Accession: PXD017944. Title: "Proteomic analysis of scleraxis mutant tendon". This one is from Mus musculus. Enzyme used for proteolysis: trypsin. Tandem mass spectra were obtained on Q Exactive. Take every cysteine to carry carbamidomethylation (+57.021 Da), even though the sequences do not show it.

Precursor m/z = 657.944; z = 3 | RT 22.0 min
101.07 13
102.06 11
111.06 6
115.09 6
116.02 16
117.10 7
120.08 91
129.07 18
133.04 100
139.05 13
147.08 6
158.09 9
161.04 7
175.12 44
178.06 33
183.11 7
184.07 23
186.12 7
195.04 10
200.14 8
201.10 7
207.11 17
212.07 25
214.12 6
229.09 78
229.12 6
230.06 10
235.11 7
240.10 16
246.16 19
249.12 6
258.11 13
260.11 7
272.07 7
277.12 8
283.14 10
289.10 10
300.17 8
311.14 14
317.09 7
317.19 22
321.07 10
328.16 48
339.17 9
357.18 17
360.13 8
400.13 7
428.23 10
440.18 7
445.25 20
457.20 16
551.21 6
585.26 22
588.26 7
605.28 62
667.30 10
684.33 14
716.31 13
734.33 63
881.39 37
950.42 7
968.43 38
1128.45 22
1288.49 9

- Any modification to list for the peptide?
  None.

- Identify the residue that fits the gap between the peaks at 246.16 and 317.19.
  The residue matching the gap of 71.03 is alanine (A), residue mass 71.04.

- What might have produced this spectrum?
  NNVEQVCCSFECQAAR
Certainty: 0.99

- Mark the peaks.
  101.07 imm Q | 102.06 imm E | 120.08 imm F | 133.04 imm C(cam) | 158.09 y1-NH3 | 175.12 y1 | 186.12 internal NV-CO | 201.10 a2 | 207.11 internal SF-CO | 212.07 b2-NH3 | 214.12 internal NV | 229.09 b2 | 229.12 internal VE | 235.11 internal SF | 240.10 internal EQ-H2O | 246.16 y2 | 249.12 internal FE-CO | 258.11 internal EQ | 260.11 internal VC | 277.12 internal FE | 289.10 internal CQ | 300.17 a3 | 311.14 b3-NH3 | 317.19 y3 | 321.07 internal CC | 328.16 b3 | 339.17 internal VEQ-H2O | 357.18 internal VEQ | 360.13 internal CQA | 428.23 y4-NH3 | 440.18 b4-NH3 | 445.25 y4 | 457.20 b4 | 585.26 b5 | 588.26 y5-NH3 | 605.28 y5 | 667.30 b6-NH3 | 684.33 b6 | 716.31 y6-H2O | 734.33 y6 | 881.39 y7 | 950.42 y8-H2O | 968.43 y8 | 1128.45 y9 | 1288.49 y10

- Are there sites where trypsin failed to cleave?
  The peptide contains none.